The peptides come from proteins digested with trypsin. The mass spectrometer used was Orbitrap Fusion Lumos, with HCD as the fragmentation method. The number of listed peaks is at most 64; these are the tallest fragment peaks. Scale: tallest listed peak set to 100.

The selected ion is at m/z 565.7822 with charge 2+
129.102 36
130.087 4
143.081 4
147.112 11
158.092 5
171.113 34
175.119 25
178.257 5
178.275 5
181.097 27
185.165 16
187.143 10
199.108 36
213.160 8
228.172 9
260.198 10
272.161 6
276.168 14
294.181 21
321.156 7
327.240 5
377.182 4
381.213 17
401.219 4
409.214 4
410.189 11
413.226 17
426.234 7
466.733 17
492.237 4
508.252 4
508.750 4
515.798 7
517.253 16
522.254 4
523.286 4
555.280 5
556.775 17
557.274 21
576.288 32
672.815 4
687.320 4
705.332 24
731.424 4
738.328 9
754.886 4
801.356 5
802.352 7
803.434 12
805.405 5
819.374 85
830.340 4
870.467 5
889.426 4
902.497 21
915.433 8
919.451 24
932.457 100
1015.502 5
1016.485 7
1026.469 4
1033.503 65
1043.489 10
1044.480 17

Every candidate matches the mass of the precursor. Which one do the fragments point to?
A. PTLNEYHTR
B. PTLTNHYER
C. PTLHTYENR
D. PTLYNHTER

Candidate A, PTLNEYHTR.

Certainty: firm, 99%
Peak annotations: 158.092 (y1-NH3); 171.113 (a2); 175.119 (y1); 181.097 (b2-H2O); 199.108 (b2); 276.168 (y2); 294.181 (b3-H2O); 410.189 (y6 2+); 413.226 (y3); 426.234 (b4); 466.733 (y7 2+); 508.252 (y8-H2O 2+); 508.750 (y8-H2O 2+ iso1); 517.253 (y8 2+); 555.280 (b5); 556.775 (precursor-H2O 2+); 557.274 (precursor-NH3 2+); 576.288 (y4); 687.320 (y5-H2O); 705.332 (y5); 802.352 (y6-NH3); 819.374 (y6); 915.433 (y7-NH3); 932.457 (y7); 1015.502 (y8-H2O); 1016.485 (y8-NH3); 1033.503 (y8)